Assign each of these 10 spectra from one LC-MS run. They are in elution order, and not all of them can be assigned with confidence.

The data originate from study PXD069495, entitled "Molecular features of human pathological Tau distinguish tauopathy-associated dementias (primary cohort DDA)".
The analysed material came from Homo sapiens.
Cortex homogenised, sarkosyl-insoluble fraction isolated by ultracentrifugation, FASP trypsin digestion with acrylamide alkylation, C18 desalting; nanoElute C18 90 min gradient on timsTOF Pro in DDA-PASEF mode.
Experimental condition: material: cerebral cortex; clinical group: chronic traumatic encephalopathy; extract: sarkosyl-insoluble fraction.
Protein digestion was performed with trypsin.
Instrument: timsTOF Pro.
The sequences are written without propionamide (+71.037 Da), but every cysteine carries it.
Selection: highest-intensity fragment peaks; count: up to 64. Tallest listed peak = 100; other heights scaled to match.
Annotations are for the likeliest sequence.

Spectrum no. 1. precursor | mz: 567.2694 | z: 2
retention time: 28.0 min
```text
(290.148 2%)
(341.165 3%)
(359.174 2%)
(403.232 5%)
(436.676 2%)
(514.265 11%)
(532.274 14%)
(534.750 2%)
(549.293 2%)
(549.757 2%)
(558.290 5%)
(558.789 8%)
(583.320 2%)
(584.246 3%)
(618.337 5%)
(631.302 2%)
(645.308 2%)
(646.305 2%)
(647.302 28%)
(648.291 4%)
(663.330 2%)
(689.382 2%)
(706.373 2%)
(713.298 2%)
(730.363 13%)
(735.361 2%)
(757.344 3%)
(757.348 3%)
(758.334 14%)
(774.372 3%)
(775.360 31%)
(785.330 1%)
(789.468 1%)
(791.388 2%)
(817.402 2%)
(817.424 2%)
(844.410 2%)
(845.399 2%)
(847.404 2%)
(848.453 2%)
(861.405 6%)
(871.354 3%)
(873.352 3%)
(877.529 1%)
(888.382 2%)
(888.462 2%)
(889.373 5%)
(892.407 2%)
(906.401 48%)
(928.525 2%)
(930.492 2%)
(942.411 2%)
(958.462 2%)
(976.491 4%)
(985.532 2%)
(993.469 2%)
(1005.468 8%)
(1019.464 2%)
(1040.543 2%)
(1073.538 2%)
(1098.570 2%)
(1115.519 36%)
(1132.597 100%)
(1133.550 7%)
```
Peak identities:
290.148	y2
341.165	b3-H2O
359.174	b3
403.232	y3
514.265	y4-H2O
532.274	y4
584.246	b5-H2O
647.302	y5
713.298	b6-H2O
757.348	y6-H2O
758.334	y6-NH3
775.360	y6
888.382	y7-H2O
889.373	y7-NH3
906.401	y7
1005.468	y8
Sequences that fit:
* QVMQDELDR (99%)
Chemical formula: C45H76N14O18S; Error: +5.3 ppm; Bond coverage: 7 of 8

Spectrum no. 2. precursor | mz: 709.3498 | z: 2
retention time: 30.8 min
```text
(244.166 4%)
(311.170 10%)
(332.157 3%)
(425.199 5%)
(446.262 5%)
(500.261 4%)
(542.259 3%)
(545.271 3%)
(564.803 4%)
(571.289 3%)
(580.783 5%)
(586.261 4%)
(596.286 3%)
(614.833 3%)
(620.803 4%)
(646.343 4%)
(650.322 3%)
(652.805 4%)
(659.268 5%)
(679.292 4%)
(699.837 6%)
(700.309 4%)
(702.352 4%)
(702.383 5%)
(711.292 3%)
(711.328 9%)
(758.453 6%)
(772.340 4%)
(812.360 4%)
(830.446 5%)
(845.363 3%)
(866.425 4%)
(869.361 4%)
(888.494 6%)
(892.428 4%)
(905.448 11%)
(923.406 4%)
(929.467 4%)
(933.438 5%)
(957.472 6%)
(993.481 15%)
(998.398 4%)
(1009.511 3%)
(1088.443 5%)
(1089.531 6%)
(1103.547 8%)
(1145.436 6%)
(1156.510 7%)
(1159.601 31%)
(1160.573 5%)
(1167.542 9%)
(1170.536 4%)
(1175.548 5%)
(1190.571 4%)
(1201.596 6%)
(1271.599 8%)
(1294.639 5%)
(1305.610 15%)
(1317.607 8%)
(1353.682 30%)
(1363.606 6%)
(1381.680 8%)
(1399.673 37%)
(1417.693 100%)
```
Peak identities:
425.199	b3
446.262	y4
620.803	y11-CH4SO²⁺
646.343	y6
652.805	y11²⁺
659.268	b5
772.340	b6
993.481	y9
1103.547	y10-CH4SO
1167.542	y10
1271.599	b11
1417.693	p
Sequences that fit:
* LHCSM(ox)LAEDAIK (90%)
Chemical formula: C59H100N16O20S2; Error: +7.7 ppm; Bond coverage: 7 of 11

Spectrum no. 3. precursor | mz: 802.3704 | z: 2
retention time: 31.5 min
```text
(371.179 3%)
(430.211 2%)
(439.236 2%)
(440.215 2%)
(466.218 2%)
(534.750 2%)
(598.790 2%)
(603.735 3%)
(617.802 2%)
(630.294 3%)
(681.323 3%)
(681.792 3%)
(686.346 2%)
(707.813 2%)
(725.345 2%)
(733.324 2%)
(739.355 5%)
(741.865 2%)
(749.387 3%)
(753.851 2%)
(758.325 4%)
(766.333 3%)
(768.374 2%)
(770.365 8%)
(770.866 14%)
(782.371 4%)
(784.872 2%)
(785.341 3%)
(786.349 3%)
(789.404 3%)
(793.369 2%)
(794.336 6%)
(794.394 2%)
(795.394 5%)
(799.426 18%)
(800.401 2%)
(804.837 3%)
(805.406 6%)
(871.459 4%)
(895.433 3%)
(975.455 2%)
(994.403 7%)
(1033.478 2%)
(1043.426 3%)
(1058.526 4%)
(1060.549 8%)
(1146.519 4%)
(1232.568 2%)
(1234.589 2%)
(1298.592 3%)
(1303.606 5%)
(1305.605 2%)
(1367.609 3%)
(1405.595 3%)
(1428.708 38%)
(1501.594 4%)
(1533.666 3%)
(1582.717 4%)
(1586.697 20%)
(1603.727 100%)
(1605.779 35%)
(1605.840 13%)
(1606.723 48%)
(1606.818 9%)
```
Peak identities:
439.236	y3
770.365	p-CH4SO²⁺
770.866	p-CH4SO²⁺ iso1
793.369	p-H2O²⁺
1303.606	y10-CH4SO
1367.609	y10
1603.727	p
Sequences that fit:
* HVCTM(ox)ETYITYR (60%)

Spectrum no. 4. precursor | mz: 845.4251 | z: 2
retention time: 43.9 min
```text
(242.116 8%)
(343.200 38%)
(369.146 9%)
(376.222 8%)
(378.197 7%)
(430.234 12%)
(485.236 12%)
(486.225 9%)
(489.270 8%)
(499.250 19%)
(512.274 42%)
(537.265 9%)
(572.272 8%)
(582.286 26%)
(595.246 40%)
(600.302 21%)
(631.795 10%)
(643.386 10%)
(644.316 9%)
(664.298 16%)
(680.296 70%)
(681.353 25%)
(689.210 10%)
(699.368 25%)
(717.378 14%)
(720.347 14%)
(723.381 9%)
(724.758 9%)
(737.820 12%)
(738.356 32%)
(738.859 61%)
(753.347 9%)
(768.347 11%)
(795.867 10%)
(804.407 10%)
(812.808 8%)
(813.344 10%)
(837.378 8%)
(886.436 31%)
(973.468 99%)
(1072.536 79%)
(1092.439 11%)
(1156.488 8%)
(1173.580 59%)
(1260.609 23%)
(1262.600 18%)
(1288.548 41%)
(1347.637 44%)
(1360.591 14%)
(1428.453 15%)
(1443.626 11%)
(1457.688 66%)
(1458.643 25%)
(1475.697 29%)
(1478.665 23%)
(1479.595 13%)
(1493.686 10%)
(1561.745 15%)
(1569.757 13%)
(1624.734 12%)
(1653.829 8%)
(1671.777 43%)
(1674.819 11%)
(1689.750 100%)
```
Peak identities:
343.200	b3
430.234	b4
499.250	b5-H2O
512.274	y4
600.302	b6-H2O
699.368	b7-H2O
717.378	b7
738.356	y13²⁺
804.407	b8
886.436	y7
973.468	y8
1072.536	y9
1173.580	y10
1260.609	y11
1262.600	b12-NH3
1347.637	y12
1457.688	y13-H2O
1475.697	y13
Sequences that fit:
* TIQSSTVSSCITTYK (99%)
Chemical formula: C71H120N18O27S; Error: +3.9 ppm; Bond coverage: 8 of 14

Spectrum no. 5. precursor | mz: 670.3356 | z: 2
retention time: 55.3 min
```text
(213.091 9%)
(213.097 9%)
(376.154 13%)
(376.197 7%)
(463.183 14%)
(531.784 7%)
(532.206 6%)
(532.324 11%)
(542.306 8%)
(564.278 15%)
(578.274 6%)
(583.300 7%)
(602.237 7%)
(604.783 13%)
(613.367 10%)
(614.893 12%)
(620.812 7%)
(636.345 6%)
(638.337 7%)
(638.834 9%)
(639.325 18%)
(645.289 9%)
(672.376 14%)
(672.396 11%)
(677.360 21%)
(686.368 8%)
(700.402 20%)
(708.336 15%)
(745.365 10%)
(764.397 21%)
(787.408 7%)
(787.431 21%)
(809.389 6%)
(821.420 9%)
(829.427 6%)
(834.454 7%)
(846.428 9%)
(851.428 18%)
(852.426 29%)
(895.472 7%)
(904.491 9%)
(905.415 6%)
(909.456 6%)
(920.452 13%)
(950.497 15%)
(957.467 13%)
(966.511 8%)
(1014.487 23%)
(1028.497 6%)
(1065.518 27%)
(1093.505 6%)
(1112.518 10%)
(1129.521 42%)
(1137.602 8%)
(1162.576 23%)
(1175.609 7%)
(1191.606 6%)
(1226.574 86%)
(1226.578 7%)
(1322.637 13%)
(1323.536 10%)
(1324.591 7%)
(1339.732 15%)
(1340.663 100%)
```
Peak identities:
463.183	internal PDYS
564.278	y4
604.783	y10-H2O²⁺
613.367	y5-CH4SO
645.289	b6-H2O
677.360	y5
764.397	y6
787.431	y7-CH4SO
851.428	y7
905.415	b8
950.497	y8-CH4SO
1014.487	y8
1065.518	y9-CH4SO
1129.521	y9
1162.576	y10-CH4SO
1226.574	y10
Sequences that fit:
* LPDYSSIEIM(ox)R (99%)
Chemical formula: C58H94N14O20S; Error: +5.7 ppm; Bond coverage: 8 of 10

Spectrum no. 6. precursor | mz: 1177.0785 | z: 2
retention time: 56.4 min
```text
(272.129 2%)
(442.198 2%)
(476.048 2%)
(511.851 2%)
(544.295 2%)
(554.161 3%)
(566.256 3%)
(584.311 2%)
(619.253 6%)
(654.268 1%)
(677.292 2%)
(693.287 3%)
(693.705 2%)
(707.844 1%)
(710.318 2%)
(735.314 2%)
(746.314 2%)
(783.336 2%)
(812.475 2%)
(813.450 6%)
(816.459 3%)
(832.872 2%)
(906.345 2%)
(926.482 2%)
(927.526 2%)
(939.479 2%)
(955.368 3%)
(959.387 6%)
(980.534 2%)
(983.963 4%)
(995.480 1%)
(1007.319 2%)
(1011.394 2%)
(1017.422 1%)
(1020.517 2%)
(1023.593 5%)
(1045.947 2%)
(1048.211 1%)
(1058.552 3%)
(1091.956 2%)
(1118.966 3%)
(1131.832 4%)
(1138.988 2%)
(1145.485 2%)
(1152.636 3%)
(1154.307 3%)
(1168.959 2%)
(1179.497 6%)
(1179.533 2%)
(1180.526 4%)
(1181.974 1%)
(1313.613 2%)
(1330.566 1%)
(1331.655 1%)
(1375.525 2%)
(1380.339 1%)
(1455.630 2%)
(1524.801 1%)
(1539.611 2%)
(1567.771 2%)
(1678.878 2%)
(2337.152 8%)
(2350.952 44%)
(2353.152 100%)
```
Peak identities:
619.253	b6
813.450	y9
959.387	b10
1330.566	b14
Sequences that fit:
* STDSLDGPGEGSVQPLPTAGGPSVK (60%)

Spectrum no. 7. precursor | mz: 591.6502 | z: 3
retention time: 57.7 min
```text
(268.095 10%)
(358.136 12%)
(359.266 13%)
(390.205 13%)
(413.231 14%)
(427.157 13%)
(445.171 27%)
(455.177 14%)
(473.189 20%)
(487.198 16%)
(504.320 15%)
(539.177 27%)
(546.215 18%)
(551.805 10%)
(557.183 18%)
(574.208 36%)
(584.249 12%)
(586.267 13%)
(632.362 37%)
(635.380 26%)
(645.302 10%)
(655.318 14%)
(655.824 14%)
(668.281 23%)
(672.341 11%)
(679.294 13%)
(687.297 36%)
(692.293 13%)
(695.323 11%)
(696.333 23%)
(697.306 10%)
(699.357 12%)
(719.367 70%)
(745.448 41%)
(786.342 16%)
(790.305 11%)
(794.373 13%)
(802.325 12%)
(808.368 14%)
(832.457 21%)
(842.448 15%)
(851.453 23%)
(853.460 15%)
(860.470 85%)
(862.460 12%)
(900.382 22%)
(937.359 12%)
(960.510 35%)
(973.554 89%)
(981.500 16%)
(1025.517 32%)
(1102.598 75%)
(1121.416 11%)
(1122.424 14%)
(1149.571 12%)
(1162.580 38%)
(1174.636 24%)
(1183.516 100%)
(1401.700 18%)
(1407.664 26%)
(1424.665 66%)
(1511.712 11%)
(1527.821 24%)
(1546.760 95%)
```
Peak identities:
358.136	internal GDNA
473.189	internal DLED
551.805	y9²⁺
632.362	y5
745.448	y6
842.448	y7-H2O
860.470	y7
973.554	y8
1102.598	y9
1546.760	y14
Sequences that fit:
* LISGDNAEIDLEDLKK (90%)
Chemical formula: C76H129N19O29; Error: +4.7 ppm; Bond coverage: 6 of 15

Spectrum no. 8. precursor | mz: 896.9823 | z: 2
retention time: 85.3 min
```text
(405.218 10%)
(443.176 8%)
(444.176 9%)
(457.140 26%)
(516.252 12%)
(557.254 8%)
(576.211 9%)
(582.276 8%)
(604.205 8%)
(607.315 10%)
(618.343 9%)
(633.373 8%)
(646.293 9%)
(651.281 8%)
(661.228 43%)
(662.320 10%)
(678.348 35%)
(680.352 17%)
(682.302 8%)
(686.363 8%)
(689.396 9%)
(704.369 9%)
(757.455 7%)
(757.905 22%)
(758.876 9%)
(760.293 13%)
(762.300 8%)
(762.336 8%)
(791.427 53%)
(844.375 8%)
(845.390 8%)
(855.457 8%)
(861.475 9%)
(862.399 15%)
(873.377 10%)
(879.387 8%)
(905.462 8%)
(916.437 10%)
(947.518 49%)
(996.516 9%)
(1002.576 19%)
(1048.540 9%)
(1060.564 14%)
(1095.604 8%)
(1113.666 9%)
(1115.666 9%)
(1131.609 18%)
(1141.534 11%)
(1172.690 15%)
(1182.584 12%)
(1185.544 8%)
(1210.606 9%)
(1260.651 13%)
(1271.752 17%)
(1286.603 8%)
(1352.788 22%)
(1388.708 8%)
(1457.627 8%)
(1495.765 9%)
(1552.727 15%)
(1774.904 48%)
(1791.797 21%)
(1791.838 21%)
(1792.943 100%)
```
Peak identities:
618.343	y5
1002.576	y9
1115.666	y10
1172.690	y11
1271.752	y12
1792.943	p
Sequences that fit:
* CPSYVGITGILLQETK (90%)
Chemical formula: C80H133N19O25S; Error: +3.3 ppm; Bond coverage: 5 of 15

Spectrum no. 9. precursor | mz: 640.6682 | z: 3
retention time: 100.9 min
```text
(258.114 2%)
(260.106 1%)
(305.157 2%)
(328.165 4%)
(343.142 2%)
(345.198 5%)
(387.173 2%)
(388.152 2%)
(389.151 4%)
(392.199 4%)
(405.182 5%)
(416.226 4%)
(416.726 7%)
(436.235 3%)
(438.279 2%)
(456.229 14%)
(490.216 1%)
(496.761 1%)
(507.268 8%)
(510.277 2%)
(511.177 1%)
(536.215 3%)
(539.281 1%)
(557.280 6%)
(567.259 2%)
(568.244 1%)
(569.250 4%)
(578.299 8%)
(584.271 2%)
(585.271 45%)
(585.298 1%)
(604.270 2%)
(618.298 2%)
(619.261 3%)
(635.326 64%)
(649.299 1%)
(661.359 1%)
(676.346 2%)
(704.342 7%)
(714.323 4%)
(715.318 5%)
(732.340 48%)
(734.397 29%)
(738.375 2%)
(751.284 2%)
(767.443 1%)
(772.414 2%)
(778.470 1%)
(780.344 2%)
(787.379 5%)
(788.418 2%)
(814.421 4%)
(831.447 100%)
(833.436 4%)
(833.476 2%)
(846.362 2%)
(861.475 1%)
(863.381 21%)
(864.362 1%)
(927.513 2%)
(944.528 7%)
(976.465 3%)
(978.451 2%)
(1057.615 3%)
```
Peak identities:
328.165	y5²⁺
392.199	internal FMI
416.226	b7²⁺
814.421	b7-NH3
831.447	b7
927.513	b8-NH3
944.528	b8
Sequences that fit:
* (pyro)-QFMISKLLSSFMFTEK (55%)

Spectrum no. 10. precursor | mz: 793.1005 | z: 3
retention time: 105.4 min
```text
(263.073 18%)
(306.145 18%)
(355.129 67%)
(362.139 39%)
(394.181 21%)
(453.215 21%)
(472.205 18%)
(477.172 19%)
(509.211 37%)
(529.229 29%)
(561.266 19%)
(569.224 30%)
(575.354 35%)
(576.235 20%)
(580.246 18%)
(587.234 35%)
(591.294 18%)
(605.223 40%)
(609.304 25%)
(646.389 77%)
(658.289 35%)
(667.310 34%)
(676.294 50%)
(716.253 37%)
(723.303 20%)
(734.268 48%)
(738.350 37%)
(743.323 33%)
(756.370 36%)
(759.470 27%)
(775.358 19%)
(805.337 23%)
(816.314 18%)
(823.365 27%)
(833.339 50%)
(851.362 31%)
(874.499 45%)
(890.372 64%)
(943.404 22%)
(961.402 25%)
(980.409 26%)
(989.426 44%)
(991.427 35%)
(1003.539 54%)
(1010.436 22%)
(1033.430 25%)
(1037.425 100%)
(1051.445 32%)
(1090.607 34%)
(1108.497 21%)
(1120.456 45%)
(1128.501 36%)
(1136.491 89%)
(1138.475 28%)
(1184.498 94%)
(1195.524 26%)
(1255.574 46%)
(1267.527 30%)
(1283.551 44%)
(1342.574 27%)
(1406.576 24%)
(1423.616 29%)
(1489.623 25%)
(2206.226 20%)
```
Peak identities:
575.354	y5
646.389	y6
759.470	y7
874.499	y8
1003.539	y9
2206.226	y20
Sequences that fit:
* GNPPLWLALANNLEDIASTLVR (90%)
Chemical formula: C107H173N29O32; Error: -0.2 ppm; Bond coverage: 6 of 21